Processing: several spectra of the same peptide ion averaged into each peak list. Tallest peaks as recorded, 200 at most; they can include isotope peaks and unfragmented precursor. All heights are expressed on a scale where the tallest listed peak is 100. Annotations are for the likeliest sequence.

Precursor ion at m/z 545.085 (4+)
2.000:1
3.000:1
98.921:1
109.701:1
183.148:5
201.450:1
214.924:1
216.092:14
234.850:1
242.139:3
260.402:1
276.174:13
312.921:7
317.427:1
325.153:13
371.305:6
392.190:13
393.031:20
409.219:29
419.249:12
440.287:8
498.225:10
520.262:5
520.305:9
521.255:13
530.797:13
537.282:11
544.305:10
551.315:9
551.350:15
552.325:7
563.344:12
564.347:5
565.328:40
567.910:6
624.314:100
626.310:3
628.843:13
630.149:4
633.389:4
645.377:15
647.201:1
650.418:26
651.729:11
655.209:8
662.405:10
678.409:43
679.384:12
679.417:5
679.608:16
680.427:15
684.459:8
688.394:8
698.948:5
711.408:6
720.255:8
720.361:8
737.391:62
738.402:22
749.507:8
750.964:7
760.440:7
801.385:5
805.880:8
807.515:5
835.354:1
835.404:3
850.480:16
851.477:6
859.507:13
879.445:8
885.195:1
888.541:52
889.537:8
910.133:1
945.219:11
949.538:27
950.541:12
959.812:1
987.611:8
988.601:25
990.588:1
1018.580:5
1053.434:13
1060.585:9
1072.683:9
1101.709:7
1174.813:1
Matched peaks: 409.219 is y3 +PHR; 537.282 is y4 +Q; 624.314 is y5 +S; 737.391 is y6 +L; 850.480 is y7 +L; 949.538 is y8 +V; 645.377 is y11^2 +VLQ; 565.328 is b5; 678.409 is b6 +L; 888.541 is b8 +PI; 987.611 is b9 +V; 520.262 is y4-17; 720.361 is y6-17; 1060.585 is y9-17; 530.797 is y9-17^2; 650.418 is a6; 216.092 is internal SQ; 440.287 is internal VLQV; 551.350 is internal PIVLQ; 679.417 is b6 iso1; 738.402 is y6 iso1; 851.477 is y7 iso1; 889.537 is b8 iso1; 950.541 is y8 iso1
Peptide: KPPELLPIVLQVLLSQPHR
Conf.: near certain, 99%
Other candidates: none in contention
Modifications: none; Theoretical neutral mass: 2176.3096 Da; Matched intensity: 55%; Order not fixed by the main ion series: K1-L5, P7-I8, L10-Q11, P17-R19

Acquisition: The sample was obtained from Zea mays. Acquired with CID fragmentation.